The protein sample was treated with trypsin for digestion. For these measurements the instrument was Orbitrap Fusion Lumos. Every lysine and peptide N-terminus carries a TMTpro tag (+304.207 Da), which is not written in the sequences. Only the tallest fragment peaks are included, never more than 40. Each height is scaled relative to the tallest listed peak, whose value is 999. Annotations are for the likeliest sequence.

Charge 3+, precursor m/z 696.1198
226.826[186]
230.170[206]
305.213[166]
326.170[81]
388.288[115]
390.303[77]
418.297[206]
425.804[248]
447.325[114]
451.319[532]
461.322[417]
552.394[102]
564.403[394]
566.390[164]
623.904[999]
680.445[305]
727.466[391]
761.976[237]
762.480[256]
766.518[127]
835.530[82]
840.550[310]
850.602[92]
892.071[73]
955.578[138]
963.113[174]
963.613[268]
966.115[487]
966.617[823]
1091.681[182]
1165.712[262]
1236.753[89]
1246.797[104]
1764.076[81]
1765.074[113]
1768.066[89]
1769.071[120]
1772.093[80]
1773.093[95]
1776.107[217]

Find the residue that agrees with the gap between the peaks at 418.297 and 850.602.
The gap comes to 432.305. The residue that fits is lysine (K) with a TMTpro tag, residue mass 432.302.

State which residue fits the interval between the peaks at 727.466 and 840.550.
Here the gap is 113.084, a match for leucine or isoleucine (L/I) with its residue mass of 113.084.

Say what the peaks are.
ion	m/z
y1	451.319
y2	564.403
y3	727.466
y4	840.550
y5	955.578
y7	1165.712
y8	1236.753
b1	418.297
b2	850.602
b2++	425.804
b3++	461.322
b5++	566.390
b6	1246.797
b6++	623.904
b7++	680.445
b8++	761.976
a1	390.303
internal PLD	326.170
intact tag	305.213
b8++ isotope	762.480

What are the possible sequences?
LKAPLDIYLK
Confidence: confident

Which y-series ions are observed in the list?
y1, y2, y3, y4, y5, y7 and y8.